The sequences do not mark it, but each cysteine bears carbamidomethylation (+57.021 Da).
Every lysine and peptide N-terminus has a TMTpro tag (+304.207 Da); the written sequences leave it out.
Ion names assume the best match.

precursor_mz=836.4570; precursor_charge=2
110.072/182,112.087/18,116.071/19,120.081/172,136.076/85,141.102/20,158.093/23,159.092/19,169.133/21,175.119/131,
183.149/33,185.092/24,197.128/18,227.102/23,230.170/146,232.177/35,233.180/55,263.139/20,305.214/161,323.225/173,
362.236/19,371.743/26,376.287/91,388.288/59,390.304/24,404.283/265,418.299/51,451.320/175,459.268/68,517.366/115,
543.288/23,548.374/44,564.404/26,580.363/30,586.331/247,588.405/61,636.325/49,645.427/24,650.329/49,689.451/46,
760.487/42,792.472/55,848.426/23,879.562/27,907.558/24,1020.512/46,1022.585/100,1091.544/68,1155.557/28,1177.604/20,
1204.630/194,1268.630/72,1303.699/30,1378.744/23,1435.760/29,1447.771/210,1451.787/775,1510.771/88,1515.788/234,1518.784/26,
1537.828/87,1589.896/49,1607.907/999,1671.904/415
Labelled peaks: y1 +R (175.119) | y6 (650.329) | y11 (1155.557) | y12 +L (1268.630) | b1 +V (404.283) | b2 +L (517.366) | b3 +A (588.405) | b4 +T (689.451) | b5 +A (760.487) | b6 +F (907.558) | b7 +D (1022.585) | y1-NH3 (158.093) | y6-CH4SO (586.331) | y8-CH4SO (848.426) | y10-CH4SO (1020.512) | y11-CH4SO (1091.544) | y12-CH4SO (1204.630) | a1 (376.287) | a6 (879.562) | parent (1671.904) | imm R-NH3 (112.087) | imm F (120.081) | intact tag (305.214)
Top hit: VLATAFDTM[Oxidation]LGGR (99%)
PTMs: oxidation on M9; Elemental formula: C67[13C]7H123N17[15N]2O22S; Monoisotopic mass: 1670.8986 Da; Error: +0.5 ppm; Cleavages seen: 8 of 12; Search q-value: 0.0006; Taxon: Python bivittatus; Observed mass: 1670.899 Da

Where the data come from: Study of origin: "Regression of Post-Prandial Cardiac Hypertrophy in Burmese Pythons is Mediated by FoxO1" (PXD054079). The sample was sourced from Python bivittatus. Conditions of this sample: material: heart ventricle tissue; mixed: pooled feeding timepoints (TMT multiplex). The digesting enzyme was trypsin. MS instrument: Q Exactive HF-X. Note that fragments of known charge are reported as if singly charged.